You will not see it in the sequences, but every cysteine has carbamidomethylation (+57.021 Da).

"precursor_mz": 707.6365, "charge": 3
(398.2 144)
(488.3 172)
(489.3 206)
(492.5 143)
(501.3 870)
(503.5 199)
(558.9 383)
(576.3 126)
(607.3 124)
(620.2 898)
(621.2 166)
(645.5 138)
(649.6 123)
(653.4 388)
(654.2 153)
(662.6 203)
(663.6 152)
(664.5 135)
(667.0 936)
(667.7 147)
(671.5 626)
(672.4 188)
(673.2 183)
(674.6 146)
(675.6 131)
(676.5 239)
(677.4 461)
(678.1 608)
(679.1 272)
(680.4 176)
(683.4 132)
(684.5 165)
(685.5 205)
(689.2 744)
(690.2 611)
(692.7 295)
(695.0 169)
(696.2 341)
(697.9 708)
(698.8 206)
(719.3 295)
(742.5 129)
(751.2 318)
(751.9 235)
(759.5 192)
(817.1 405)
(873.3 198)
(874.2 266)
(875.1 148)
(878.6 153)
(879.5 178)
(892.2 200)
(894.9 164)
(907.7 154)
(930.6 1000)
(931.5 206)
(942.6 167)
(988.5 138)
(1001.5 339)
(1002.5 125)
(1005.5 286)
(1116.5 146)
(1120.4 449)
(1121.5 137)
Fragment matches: -
Rank 1: unknown

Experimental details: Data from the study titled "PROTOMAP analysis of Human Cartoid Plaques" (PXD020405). Source species: Homo sapiens. Sample details: material: carotid atherosclerotic plaque tissue; clinical group: carotid atherosclerosis; method: SDS-PAGE in-gel tryptic digest, label-free LC-MS/MS; fraction: gel band 2. Cleaved with trypsin. Peptide fragmentation: CID. The fragment scans are low resolution (about ±0.5 m/z).